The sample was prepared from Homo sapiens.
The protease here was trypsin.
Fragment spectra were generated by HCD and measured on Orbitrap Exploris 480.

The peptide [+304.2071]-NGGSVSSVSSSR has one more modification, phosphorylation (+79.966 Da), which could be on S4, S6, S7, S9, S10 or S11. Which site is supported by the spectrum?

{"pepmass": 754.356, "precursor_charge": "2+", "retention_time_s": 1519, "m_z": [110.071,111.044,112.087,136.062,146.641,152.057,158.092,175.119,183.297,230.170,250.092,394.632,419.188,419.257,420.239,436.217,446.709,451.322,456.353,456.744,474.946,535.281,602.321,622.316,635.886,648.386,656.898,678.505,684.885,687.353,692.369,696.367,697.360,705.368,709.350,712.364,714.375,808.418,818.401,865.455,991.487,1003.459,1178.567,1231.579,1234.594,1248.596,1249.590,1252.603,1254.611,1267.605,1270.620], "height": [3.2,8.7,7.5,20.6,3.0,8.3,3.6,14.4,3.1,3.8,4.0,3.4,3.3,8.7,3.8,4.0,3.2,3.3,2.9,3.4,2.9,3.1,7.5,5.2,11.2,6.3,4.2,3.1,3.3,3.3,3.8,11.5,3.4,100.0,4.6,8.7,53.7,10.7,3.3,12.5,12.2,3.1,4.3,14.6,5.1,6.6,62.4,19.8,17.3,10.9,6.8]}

S4 is the site: [+304.2071]-NGGS[+79.9663]VSSVSSSR. y7 at 709.350 and y8 at 808.418: consistent with S4, not with S6. A fit to y6 at 622.316, y7 at 709.350 and y8 at 808.418 is obtained with S4 and not with S7. Ion evidence (y6 at 622.316, y7 at 709.350 and y8 at 808.418) fits S4, not S9.

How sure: very strong, 99%
Assignments:
* 112.087 = Imm-R-NH3
* 158.092 = y1-NH3
* 175.119 = y1
* 419.188 = y4-NH3
* 419.257 = b1
* 436.217 = y4
* 535.281 = y5
* 602.321 = b4-H3PO4
* 622.316 = y6
* 705.368 = p-H3PO4²⁺
* 709.350 = y7
* 808.418 = y8
* 991.487 = y11-H3PO4